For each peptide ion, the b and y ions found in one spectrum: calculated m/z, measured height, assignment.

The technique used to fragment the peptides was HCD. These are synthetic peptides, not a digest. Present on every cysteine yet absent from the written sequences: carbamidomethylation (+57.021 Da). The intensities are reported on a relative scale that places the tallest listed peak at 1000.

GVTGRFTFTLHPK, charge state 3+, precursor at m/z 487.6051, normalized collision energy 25
147.113 [7](y1) 157.097 [104](b2) 191.116 [2](y3^2+) 236.137 [1](b5^2+) 244.166 [94](y2) 247.658 [2](y4^2+) 258.145 [11](b3) 298.182 [10](y5^2+)
309.672 [1](b6^2+) 360.195 [6](b7^2+) 371.716 [10](y6^2+) 381.224 [16](y3) 422.240 [2](y7^2+) 433.730 [2](b8^2+) 471.267 [3](b5) 484.253 [3](b9^2+)
494.309 [22](y4) 495.774 [1](y8^2+) 573.825 [3](y9^2+) 595.356 [49](y5) 602.335 [112](y10^2+) 609.325 [7](b11^2+) 618.336 [6](b6) 652.859 [1000](y11^2+)
657.851 [11](b12^2+) 719.383 [15](b7) 742.425 [25](y6) 843.472 [3](y7) 866.452 [4](b8) 967.500 [2](b9) 990.541 [2](y8) 1080.584 [3](b10)

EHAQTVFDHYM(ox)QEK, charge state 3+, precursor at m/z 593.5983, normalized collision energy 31
147.113 [285](y1) 267.109 [1000](b2) 276.155 [100](y2) 284.130 [29](b5^2+) 338.146 [265](b3) 404.214 [85](y3) 426.189 [298](y6^2+) 466.204 [95](b4)
483.703 [89](y7^2+) 533.241 [67](b9^2+) 551.249 [344](y4) 557.237 [206](y8^2+) 567.252 [157](b5) 606.771 [158](y9^2+) 657.295 [335](y10^2+) 666.321 [107](b6)
688.290 [89](b11^2+) 714.313 [368](y5) 721.324 [198](y11^2+) 756.843 [839](y12^2+) 851.372 [206](y6) 928.416 [125](b8) 966.399 [203](y7) 1113.467 [242](y8)
1212.535 [53](y9) 1313.583 [104](y10)

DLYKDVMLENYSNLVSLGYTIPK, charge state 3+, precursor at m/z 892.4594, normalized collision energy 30
147.113 [122](y1) 229.118 [126](b2) 244.166 [1000](y2) 357.250 [86](y3) 433.210 [59](b7^2+) 635.304 [81](b5) 678.382 [510](y6) 692.826 [323](b11^2+)
734.372 [320](b6) 791.466 [103](y7) 849.906 [313](b14^2+) 865.412 [368](b7) 878.498 [861](y8) 977.567 [624](y9) 978.496 [352](b8) 1107.539 [220](b9)
1204.694 [92](y11) 1221.582 [261](b10) 1291.726 [94](y12) 1384.645 [81](b11)

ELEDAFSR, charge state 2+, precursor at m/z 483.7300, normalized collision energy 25
175.119 [414](y1) 243.134 [441](b2) 262.151 [609](y2) 362.667 [144](y6^2+) 409.219 [815](y3) 419.209 [105](y7^2+) 480.257 [578](y4) 595.283 [947](y5)
724.326 [1000](y6)

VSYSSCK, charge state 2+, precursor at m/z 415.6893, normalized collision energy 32
147.113 [367](y1) 187.108 [279](b2) 307.143 [502](y2) 322.639 [17](y5^2+) 394.175 [500](y3) 481.208 [734](y4) 644.271 [603](y5) 731.303 [1000](y6)